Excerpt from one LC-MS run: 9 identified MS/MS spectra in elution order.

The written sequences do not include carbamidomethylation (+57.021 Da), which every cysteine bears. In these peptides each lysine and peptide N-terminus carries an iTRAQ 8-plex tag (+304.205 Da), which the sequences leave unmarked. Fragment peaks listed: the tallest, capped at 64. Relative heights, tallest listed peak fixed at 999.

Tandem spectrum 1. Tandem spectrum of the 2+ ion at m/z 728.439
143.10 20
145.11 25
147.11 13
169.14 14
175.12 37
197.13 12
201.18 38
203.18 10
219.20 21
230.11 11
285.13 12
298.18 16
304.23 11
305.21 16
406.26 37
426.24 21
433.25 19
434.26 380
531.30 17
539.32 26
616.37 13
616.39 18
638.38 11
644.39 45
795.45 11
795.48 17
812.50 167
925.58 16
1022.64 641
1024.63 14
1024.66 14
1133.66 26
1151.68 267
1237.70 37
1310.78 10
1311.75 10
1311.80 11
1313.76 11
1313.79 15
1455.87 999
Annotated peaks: 175.12 y1; 197.13 PV internal; 230.11 TQ internal; 305.21 cleaved tag; 406.26 a1; 426.24 PVTQ internal; 434.26 b1; 531.30 b2; 539.32 PVTQL internal; 616.39 y5; 638.38 PVTQLV internal; 644.39 b3; 795.48 y7-NH3; 812.50 y7; 925.58 y8; 1022.64 y9
Rank 1: EPIPVTQLVR (confidence 0.99)
Molecular formula: C59[13C]7H114N17[15N]O18; Calculated monoisotopic mass: 1454.8764 Da; Intensity explained: 47%; Bond coverage: 5 of 9

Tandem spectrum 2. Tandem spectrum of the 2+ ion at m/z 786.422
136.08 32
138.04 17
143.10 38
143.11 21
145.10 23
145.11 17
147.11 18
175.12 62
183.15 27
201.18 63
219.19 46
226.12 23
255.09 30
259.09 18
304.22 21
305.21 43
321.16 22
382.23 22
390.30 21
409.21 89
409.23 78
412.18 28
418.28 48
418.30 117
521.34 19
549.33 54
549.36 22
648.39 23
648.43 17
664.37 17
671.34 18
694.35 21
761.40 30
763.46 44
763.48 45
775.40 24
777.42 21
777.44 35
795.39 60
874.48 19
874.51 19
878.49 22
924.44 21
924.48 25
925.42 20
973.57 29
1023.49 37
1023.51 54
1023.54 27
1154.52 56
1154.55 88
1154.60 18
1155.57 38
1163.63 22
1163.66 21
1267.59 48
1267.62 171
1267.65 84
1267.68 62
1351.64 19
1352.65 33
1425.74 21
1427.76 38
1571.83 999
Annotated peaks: 136.08 immonium Y; 175.12 y1; 305.21 cleaved tag; 321.16 y2-NH3; 390.30 a1; 409.21 y3; 418.30 b1; 521.34 a2; 549.33 b2; 694.35 y6; 777.42 precursor-H2O++; 777.44 b4; 795.39 y7; 878.49 b5; 924.44 y8; 1023.51 y9; 1154.55 y10; 1163.63 b8; 1571.83 precursor
Rank 1: LMVETGLDAYR (confidence 0.99)
Molecular formula: C62[13C]7H114N17[15N]O21S; Calculated monoisotopic mass: 1570.8332 Da; Intensity explained: 54%; Bond coverage: 7 of 10

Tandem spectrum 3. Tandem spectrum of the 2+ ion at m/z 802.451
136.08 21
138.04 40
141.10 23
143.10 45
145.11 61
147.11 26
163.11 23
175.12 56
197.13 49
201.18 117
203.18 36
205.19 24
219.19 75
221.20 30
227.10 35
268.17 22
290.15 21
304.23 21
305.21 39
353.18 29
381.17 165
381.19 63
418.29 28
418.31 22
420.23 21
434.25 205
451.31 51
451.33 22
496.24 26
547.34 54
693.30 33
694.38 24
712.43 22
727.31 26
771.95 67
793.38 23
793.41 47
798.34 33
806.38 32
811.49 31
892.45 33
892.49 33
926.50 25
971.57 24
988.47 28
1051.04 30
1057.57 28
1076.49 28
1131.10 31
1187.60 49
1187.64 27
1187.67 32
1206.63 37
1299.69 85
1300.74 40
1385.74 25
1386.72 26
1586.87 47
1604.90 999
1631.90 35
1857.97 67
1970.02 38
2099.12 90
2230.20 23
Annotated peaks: 434.25 b1; 451.31 y1; 547.34 b2; 712.43 y3; 793.41 b4; 811.49 y4; 892.49 b5; 1057.57 y6
Rank 1: EIMDVFNK (confidence 0.90)
Molecular formula: C58[13C]14H118N16[15N]2O20S; Calculated monoisotopic mass: 1602.8901 Da; Intensity explained: 13%; Bond coverage: 5 of 7; From protein: Protein TIC 40, chloroplastic (Ahy_B01g051547, A0A445AM53); Position in protein: 414-421

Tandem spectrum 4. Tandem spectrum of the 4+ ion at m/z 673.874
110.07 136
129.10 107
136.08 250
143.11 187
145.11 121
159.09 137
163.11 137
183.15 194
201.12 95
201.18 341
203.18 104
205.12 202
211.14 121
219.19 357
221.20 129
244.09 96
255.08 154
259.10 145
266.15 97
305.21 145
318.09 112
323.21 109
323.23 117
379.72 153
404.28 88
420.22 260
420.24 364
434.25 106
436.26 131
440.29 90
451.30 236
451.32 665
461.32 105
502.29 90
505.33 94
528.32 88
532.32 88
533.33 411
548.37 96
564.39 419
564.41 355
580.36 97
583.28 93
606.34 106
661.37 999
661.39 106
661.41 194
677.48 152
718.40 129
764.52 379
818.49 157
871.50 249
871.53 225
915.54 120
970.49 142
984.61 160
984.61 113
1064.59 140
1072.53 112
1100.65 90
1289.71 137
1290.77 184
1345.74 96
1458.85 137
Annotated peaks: 318.09 SDD internal; 420.24 b1; 451.32 y1; 505.33 a2; 533.33 b2; 564.39 y2; 661.39 b3; 677.48 y3; 764.52 y4; 871.53 b5; 984.61 b6
Rank 1: DIQPLIASSSVSDDPVSILK (confidence 0.90)
Molecular formula: C105[13C]14H202N28[15N]2O39; Calculated monoisotopic mass: 2691.5156 Da; Intensity explained: 26%; Bond coverage: 9 of 19; From protein: RNase H type-1 domain-containing protein (Ahy_A05g022470, A0A445D0R4); Position in protein: 25-44

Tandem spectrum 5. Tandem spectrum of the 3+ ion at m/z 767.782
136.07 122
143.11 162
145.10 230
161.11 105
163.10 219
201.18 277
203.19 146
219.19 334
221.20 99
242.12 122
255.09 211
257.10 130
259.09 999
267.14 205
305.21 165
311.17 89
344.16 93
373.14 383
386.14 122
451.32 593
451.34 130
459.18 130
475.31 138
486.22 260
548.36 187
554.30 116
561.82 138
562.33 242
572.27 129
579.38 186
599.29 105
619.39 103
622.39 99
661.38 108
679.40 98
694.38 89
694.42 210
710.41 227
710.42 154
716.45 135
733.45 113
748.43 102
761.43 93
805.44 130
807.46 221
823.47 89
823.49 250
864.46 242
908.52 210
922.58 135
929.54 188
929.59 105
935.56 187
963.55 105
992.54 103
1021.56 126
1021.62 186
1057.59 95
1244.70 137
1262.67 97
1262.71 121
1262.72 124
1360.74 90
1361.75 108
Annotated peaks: 305.21 cleaved tag; 451.32 y1; 475.31 b2; 579.38 y2; 622.39 b3; 679.40 b4; 710.41 y3; 807.46 b5; 823.49 y4; 908.52 b6; 922.58 y5; 1021.62 y6; 1262.71 b10-H2O; 1262.72 y9-H2O; 1361.75 b11-H2O
Rank 1: GLFGQTITGTVVLMQK (confidence 0.99)
Molecular formula: C90[13C]14H177N25[15N]2O28S; Calculated monoisotopic mass: 2300.3387 Da; Intensity explained: 26%; Bond coverage: 11 of 15; From protein: Lipoxygenase (Ahy_A09g046047, A0A445BNU6); Position in protein: 2-17

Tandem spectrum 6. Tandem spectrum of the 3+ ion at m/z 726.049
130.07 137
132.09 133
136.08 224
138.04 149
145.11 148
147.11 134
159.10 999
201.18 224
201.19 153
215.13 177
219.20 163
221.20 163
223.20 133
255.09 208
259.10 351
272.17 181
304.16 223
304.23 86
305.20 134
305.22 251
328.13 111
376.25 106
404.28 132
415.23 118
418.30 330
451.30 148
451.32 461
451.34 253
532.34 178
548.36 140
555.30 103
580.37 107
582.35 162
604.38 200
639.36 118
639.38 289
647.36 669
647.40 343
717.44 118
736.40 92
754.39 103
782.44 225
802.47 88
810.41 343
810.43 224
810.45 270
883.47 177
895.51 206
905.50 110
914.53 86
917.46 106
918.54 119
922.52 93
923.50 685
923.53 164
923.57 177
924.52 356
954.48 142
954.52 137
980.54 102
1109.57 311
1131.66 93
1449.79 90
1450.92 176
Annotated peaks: 136.08 immonium Y; 418.30 b1; 451.32 y1; 532.34 b2; 582.35 y2; 639.38 y3; 647.36 b3; 736.40 y4-H2O; 782.44 a4; 810.43 b4; 883.47 y5; 895.51 a5; 905.50 b5-H2O; 923.53 b5; 954.48 y6; 1109.57 b6
Rank 1: LNDYLWIAEDGMK (confidence 0.99)
Molecular formula: C85[13C]14H154N22[15N]2O28S; Calculated monoisotopic mass: 2175.1496 Da; Intensity explained: 30%; Bond coverage: 11 of 12

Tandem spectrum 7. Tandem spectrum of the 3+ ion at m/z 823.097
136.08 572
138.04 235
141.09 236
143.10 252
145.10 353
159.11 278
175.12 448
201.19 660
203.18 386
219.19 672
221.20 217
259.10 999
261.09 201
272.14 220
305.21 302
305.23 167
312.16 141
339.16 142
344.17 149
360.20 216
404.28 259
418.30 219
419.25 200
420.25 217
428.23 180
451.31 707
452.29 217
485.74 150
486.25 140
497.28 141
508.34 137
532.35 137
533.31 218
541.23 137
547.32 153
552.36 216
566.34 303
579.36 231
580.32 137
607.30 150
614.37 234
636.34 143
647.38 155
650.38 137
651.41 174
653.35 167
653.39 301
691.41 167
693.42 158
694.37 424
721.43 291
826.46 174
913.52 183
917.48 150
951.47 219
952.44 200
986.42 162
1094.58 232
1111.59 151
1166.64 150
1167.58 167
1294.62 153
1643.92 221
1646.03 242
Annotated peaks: 451.31 y1; 566.34 y2; 636.34 y3-NH3; 653.39 y3; 694.37 b3; 913.52 y5; 1094.58 b7; 1294.62 b9
Rank 1: FQNITADEAMEFLSDK (confidence 0.90)
Molecular formula: C95[13C]14H171N25[15N]2O35S; Calculated monoisotopic mass: 2466.2562 Da; Intensity explained: 15%; Bond coverage: 7 of 15

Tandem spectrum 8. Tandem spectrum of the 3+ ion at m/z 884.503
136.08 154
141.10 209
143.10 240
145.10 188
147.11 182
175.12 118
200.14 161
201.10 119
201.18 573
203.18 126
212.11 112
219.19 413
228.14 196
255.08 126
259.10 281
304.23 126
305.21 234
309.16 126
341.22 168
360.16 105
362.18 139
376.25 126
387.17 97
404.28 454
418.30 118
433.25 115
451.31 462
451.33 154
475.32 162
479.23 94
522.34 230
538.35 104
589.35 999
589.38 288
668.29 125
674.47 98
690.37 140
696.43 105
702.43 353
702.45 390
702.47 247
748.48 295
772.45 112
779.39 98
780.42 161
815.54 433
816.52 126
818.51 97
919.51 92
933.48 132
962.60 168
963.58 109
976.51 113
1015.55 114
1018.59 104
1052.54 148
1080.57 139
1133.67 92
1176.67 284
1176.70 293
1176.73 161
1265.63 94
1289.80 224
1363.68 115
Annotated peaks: 136.08 immonium Y; 341.22 NII internal; 404.28 b1; 451.31 y1; 475.32 b2; 589.35 b3; 702.45 b4; 772.45 y4; 815.54 b5; 919.51 y5; 962.60 b6; 1080.57 y17-NH3++; 1176.70 b8; 1265.63 y9; 1289.80 b9
Rank 1: VANIIFVDLPMGTGFSYAK (confidence 0.99)
Molecular formula: C110[13C]14H195N27[15N]2O32S; Calculated monoisotopic mass: 2650.4654 Da; Intensity explained: 34%; Bond coverage: 12 of 18

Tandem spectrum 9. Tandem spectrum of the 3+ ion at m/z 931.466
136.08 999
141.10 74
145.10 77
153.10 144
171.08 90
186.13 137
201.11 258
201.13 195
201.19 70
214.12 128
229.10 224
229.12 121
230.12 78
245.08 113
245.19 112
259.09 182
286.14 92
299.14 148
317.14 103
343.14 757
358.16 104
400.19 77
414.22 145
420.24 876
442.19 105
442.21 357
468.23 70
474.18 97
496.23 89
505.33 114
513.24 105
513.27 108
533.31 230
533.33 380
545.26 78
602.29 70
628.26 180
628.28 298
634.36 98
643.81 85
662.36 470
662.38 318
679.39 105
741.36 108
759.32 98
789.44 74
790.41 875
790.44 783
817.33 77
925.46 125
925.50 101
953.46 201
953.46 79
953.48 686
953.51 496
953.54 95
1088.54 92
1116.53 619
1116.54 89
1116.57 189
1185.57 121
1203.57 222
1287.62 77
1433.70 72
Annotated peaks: 136.08 immonium Y; 245.19 y2; 317.14 STQ internal; 420.24 b1; 442.21 PMNV internal; 505.33 a2; 513.24 PMNVA internal; 533.33 b2; 634.36 a3; 662.36 b3; 790.41 b4; 953.48 b5; 1088.54 a6; 1116.54 b6; 1185.57 b7-H2O; 1203.57 b7; 1287.62 b8-NH3
Rank 1: DIEQYYSTQIDEMPMNVADLI (confidence 0.90)
Molecular formula: C115[13C]7H190N27[15N]O42S2; Calculated monoisotopic mass: 2791.3239 Da; Intensity explained: 41%; Bond coverage: 8 of 20

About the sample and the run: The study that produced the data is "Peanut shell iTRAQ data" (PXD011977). The sample analysed here came from Arachis hypogaea. The protease used was trypsin. What were the spectra measured on? TripleTOF 5600.